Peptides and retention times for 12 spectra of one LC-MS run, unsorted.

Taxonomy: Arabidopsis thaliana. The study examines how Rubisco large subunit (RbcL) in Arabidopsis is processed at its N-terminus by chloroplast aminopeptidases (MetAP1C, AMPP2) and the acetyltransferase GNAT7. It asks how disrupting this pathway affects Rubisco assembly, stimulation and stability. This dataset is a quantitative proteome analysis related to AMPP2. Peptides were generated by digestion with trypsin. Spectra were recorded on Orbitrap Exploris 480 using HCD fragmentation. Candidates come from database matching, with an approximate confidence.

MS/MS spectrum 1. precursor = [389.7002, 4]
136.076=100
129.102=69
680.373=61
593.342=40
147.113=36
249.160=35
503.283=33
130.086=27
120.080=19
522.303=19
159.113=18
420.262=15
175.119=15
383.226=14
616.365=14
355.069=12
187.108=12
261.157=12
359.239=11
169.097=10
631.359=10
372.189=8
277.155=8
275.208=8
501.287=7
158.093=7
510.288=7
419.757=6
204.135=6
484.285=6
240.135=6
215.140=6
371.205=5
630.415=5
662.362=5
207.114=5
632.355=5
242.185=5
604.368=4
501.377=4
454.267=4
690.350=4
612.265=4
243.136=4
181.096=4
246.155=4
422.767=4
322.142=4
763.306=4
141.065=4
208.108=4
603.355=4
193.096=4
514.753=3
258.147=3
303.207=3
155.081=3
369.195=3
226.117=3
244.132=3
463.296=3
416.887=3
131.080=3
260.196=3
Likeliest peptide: SM[+15.9949]REEGGYEIIKK (99%)
Assigned peaks: 129.102 y1-H2O; 130.086 y1-NH3; 136.076 Y immonium; 147.113 y1; 275.208 y2; 454.267 y8++; 501.377 y4; 630.415 y5; 763.306 b7
Eluted at 18.8 min

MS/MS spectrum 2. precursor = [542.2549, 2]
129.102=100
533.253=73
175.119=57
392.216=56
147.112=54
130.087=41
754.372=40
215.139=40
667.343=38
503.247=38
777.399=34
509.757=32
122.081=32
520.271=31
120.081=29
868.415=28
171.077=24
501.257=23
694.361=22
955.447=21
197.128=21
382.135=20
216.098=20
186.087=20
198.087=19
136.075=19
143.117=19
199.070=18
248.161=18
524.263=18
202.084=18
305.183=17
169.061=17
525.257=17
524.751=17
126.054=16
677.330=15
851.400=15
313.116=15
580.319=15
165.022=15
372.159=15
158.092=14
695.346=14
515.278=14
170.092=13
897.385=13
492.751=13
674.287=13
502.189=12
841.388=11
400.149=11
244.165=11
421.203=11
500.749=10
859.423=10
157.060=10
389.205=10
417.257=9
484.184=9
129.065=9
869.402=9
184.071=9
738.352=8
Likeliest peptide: QSNSFQSGTK (99%)
Assigned peaks: 120.081 F immonium; 129.102 y1-H2O; 130.087 y1-NH3; 147.112 y1; 184.071 internal SN-H2O; 198.087 b2-H2O; 199.070 b2-NH3; 202.084 internal SN; 216.098 b2; 248.161 y2; 305.183 y3; 313.116 b3-NH3; 392.216 y4; 400.149 b4-NH3; 503.247 y5-NH3; 520.271 y5; 533.253 prec-H2O++; 667.343 y6; 674.287 b6-H2O; 754.372 y7; 868.415 y8; 955.447 y9
Eluted at 5.6 min

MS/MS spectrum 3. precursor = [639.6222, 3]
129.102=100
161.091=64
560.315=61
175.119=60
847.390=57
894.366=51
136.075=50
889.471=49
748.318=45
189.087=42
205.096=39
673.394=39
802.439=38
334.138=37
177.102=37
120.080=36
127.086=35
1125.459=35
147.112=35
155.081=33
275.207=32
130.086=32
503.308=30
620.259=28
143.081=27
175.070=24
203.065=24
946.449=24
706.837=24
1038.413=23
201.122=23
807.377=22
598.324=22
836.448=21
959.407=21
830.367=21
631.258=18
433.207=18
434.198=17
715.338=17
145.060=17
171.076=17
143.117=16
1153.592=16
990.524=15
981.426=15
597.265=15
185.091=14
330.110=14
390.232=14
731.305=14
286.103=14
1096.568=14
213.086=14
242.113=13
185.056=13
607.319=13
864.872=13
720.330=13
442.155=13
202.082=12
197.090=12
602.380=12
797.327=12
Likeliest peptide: TSDSNGSDGPYSM[+15.9949]VLDKK (99%)
Assigned peaks: 129.102 y1-H2O; 130.086 y1-NH3; 136.075 Y immonium; 147.112 y1; 161.091 a2; 171.076 b2-H2O; 189.087 b2; 275.207 y2; 286.103 b3-H2O; 390.232 y3; 602.380 y5; 706.837 y13++; 807.377 y15++; 836.448 y7; 1096.568 y9; 1153.592 y10
Looks chimeric with: GFEVVQSDDAGR [z=2] - 175.119 y1; 205.096 b2; 334.138 b3; 433.207 b4; 620.259 y6; 748.318 y7; 847.390 y8
Eluted at 28.2 min

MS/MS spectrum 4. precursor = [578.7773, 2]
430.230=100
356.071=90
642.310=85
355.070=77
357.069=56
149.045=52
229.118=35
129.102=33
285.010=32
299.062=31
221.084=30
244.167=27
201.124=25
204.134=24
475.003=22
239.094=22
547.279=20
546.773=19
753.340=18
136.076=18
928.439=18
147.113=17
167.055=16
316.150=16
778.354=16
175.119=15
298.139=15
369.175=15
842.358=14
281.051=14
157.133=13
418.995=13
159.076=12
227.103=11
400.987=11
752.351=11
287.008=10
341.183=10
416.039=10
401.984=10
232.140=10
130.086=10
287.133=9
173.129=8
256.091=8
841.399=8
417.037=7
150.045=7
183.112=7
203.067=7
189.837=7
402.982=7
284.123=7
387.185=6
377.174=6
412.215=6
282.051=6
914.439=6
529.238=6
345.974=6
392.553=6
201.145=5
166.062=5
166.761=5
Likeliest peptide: LDSAQPDPEGK (99%)
Assigned peaks: 129.102 y1-H2O; 130.086 y1-NH3; 147.113 y1; 201.124 a2; 204.134 y2; 229.118 b2; 284.123 internal PEG; 287.133 internal SAQ; 298.139 b3-H2O; 316.150 b3; 369.175 b4-H2O; 377.174 y7-NH3++; 387.185 b4; 412.215 y4-H2O; 430.230 y4; 642.310 y6; 752.351 y7-H2O; 753.340 y7-NH3; 841.399 y8; 928.439 y9
Eluted at 13.3 min

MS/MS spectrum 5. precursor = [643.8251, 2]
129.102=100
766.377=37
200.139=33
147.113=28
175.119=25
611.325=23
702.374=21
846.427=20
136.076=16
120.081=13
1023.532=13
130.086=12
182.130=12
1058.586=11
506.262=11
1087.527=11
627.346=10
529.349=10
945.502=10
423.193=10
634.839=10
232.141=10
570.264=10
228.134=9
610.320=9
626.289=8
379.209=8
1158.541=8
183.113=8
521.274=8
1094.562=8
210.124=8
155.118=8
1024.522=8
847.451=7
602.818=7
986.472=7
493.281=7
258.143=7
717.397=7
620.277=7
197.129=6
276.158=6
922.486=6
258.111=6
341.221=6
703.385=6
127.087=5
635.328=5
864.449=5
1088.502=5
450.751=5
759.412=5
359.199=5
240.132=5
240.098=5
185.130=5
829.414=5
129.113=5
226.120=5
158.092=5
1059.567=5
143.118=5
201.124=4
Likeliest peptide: KATGYPVFM[+15.9949]EK (99%)
Assigned peaks: 120.081 F immonium; 129.102 y1-H2O; 130.086 y1-NH3; 136.076 Y immonium; 147.113 y1; 182.130 b2-H2O; 183.113 b2-NH3; 200.139 b2; 258.143 y2-H2O; 276.158 y2; 359.199 b7++; 423.193 y3; 493.281 a5; 506.262 y4-CH4SO; 521.274 b5; 570.264 y4; 620.277 internal PVFM[+15.9949]E; 717.397 b7; 766.377 y6; 847.451 b8-NH3; 864.449 b8; 986.472 y8; 1087.527 y9; 1094.562 y10-CH4SO; 1158.541 y10
Eluted at 25.7 min

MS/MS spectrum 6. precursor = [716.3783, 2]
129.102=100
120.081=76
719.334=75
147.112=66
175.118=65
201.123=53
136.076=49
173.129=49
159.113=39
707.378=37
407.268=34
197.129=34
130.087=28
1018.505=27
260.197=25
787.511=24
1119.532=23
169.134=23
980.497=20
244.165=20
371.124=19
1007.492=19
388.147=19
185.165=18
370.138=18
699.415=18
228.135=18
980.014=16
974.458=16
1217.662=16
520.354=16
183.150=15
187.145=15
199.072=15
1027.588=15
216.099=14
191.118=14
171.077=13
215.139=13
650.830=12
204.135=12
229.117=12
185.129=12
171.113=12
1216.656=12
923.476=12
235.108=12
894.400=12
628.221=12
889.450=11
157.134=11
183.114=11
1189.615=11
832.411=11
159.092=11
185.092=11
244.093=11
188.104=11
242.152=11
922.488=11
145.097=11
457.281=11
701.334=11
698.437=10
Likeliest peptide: QSGDQEAPVIFLK (99%)
Assigned peaks: 120.081 F immonium; 129.102 y1-H2O; 130.087 y1-NH3; 147.112 y1; 188.104 a2; 199.072 b2-NH3; 216.099 b2; 260.197 y2; 370.138 b4-H2O; 371.124 b4-NH3; 388.147 b4; 407.268 y3; 457.281 internal PVIF; 520.354 y4; 628.221 b6-NH3; 707.378 prec-H2O++; 787.511 y7; 894.400 b9-H2O; 1007.492 b10-H2O; 1027.588 y9-NH3; 1216.656 y11; 1217.662 y11 isotope
Eluted at 44.9 min

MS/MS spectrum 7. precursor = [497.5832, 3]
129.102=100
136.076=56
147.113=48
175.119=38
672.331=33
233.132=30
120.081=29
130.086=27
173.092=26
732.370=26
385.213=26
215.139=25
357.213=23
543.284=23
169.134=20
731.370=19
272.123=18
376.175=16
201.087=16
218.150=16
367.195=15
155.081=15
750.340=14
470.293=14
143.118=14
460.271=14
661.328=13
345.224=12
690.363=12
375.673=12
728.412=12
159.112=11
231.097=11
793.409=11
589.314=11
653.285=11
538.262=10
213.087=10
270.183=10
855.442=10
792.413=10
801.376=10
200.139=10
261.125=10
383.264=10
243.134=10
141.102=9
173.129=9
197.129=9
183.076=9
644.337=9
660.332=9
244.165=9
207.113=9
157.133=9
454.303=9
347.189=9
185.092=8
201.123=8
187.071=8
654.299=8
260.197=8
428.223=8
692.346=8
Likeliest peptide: RLDTGEETELEAK (99%)
Assigned peaks: 129.102 y1-H2O; 130.086 y1-NH3; 147.113 y1; 200.139 y2-H2O; 201.123 y2-NH3; 218.150 y2; 347.189 y3; 385.213 b3; 460.271 y4; 543.284 b5; 589.314 y5; 672.331 b6; 690.363 y6; 801.376 b7
Eluted at 23.5 min

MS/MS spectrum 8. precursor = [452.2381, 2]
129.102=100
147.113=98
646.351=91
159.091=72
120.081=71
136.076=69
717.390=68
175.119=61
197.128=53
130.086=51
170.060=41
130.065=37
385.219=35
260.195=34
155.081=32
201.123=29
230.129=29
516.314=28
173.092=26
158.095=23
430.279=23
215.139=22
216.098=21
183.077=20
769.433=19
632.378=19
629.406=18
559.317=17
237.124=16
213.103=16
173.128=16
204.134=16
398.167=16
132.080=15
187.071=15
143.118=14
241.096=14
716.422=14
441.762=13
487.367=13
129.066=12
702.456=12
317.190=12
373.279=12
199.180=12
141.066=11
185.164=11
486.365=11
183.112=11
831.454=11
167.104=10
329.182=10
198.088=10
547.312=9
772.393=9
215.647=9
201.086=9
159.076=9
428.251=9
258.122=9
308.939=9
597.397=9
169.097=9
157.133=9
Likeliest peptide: WASEIAAR (99%)
Assigned peaks: 158.095 y1-NH3; 159.091 W immonium; 175.119 y1; 230.129 a2; 258.122 b2; 317.190 y3; 430.279 y4; 559.317 y5; 646.351 y6; 717.390 y7
Eluted at 25.4 min

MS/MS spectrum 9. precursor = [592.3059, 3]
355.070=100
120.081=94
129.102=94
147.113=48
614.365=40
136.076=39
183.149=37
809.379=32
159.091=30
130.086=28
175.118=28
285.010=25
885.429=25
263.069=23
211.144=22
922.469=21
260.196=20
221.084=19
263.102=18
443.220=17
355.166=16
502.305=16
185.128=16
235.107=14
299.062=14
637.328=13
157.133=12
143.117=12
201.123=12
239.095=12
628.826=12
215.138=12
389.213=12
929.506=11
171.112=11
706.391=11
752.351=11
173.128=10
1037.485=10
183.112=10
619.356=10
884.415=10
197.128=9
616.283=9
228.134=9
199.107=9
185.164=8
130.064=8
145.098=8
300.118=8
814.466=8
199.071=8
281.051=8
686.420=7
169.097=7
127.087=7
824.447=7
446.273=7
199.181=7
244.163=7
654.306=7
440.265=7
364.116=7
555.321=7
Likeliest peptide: M[+15.9949]DTPSGIKDSIPAWIK (99%)
Assigned peaks: 129.102 y1-H2O; 130.086 y1-NH3; 147.113 y1; 159.091 W immonium; 199.071 b2-CH4SO; 260.196 y2; 263.069 b2; 300.118 b3-CH4SO; 364.116 b3; 446.273 y3; 614.365 y5; 654.306 b7-CH4SO; 706.391 y13++; 929.506 y8
Eluted at 46.0 min

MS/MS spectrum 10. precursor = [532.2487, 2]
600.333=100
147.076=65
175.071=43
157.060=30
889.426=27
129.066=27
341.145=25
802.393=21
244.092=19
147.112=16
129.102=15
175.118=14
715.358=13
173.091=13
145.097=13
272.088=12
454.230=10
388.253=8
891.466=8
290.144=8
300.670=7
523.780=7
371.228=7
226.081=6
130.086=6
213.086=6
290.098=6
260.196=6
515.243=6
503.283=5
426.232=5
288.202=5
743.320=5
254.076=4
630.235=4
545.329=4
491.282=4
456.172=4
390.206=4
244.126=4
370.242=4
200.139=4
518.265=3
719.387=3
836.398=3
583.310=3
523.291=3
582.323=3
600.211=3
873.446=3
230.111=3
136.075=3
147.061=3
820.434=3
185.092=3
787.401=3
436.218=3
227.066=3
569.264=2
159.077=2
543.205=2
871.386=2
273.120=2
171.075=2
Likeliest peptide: SSSSDPDQLK (99%)
Assigned peaks: 129.102 y1-H2O; 130.086 y1-NH3; 147.076 a2; 147.112 y1; 157.060 b2-H2O; 175.071 b2; 185.092 internal DP-CO; 213.086 internal DP; 244.092 b3-H2O; 260.196 y2; 272.088 internal SSD-H2O; 290.098 internal SSD; 300.670 y5++; 341.145 internal PDQ; 370.242 y3-H2O; 371.228 y3-NH3; 388.253 y3; 454.230 internal PDQL; 456.172 internal DPDQ; 503.283 y4; 543.205 b6-H2O; 582.323 y5-H2O; 583.310 y5-NH3; 600.333 y5; 715.358 y6; 802.393 y7; 889.426 y8
Eluted at 9.1 min

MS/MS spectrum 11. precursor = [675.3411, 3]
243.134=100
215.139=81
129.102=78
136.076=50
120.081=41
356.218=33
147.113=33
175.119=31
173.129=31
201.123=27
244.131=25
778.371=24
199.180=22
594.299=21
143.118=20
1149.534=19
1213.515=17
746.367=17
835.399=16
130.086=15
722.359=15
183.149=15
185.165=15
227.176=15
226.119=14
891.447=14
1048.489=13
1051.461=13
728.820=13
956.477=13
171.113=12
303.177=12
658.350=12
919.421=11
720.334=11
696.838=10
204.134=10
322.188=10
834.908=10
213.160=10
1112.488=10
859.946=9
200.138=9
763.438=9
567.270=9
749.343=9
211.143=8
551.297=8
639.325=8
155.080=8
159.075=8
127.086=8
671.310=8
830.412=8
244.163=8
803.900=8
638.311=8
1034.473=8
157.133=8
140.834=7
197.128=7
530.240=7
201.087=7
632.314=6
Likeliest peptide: LELLVDKTENM[+15.9949]QGNTFR (99%)
Assigned peaks: 120.081 F immonium; 175.119 y1; 215.139 a2; 243.134 b2; 322.188 y2; 356.218 b3; 594.299 y5; 671.310 y11++; 722.359 y6; 834.908 y14++; 891.447 y15++; 1112.488 y9; 1149.534 y10-CH4SO; 1213.515 y10
Eluted at 39.8 min

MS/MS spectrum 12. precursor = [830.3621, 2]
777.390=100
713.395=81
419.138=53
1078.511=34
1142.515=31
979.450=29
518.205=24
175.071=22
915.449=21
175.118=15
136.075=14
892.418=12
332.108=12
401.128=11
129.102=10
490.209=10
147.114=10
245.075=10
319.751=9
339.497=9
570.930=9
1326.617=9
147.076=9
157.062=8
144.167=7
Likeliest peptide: SSEDVYSDPGSTM[+15.9949]LR (99%)
Assigned peaks: 136.075 Y immonium; 147.076 a2; 157.062 b2-H2O; 175.071 b2; 175.118 y1; 245.075 internal ED; 332.108 internal SED; 401.128 b4-H2O; 419.138 b4; 518.205 b5; 713.395 y7-CH4SO; 777.390 y7; 892.418 y8; 915.449 y9-CH4SO; 979.450 y9; 1078.511 y10-CH4SO; 1142.515 y10
Eluted at 29.0 min